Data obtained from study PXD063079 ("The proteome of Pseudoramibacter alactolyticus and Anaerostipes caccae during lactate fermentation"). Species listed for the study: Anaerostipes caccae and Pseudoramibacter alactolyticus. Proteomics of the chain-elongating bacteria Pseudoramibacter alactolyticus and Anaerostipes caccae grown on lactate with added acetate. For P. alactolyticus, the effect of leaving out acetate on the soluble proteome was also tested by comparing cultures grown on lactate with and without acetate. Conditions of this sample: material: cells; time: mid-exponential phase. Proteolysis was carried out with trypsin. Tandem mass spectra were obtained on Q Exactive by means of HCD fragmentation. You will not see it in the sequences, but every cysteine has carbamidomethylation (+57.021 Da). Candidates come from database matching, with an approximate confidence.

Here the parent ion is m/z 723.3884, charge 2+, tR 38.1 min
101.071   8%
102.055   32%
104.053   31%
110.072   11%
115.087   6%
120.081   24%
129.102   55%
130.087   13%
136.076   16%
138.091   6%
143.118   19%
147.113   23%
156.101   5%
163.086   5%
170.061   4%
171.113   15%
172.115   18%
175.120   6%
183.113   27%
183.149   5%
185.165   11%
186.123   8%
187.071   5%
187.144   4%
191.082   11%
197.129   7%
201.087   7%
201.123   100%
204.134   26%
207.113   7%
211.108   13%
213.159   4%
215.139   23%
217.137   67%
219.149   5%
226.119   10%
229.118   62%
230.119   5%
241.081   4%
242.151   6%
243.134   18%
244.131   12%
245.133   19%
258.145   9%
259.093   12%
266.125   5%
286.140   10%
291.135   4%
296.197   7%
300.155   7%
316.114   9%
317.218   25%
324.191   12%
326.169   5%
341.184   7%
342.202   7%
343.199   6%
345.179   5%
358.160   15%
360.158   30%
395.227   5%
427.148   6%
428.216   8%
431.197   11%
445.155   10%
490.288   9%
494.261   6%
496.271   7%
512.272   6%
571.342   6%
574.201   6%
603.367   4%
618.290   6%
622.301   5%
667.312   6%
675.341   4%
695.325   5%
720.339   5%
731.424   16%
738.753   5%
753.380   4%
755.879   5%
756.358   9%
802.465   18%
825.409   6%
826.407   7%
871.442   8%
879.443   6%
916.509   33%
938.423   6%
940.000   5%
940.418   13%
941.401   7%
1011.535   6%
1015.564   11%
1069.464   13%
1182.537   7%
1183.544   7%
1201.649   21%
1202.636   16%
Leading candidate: MIDAVNAGALTLEK
Confidence in the match: confident
Mods: none
Formula: C62H108N16O21S
Calculated mass: 1444.7596 Da
Precursor error: +1.9 ppm
Cleavages seen: 9 of 13
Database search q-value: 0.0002
Protein match: UPF0210 protein ANACAC_01812 (ANACAC_01812, B0ME19)
What each peak is:
102.055	immonium E
104.053	immonium M
129.102	y1-H2O
130.087	y1-NH3
147.113	y1
217.137	a2
242.151	int. GAL
245.133	b2
258.145	y2-H2O
286.140	int. DAV
300.155	int. IDA
343.199	int. GALT
360.158	b3
431.197	b4
490.288	y4
603.367	y5
731.424	y7
802.465	y8
825.409	b9-H2O
916.509	y9
1015.564	y10
1201.649	y12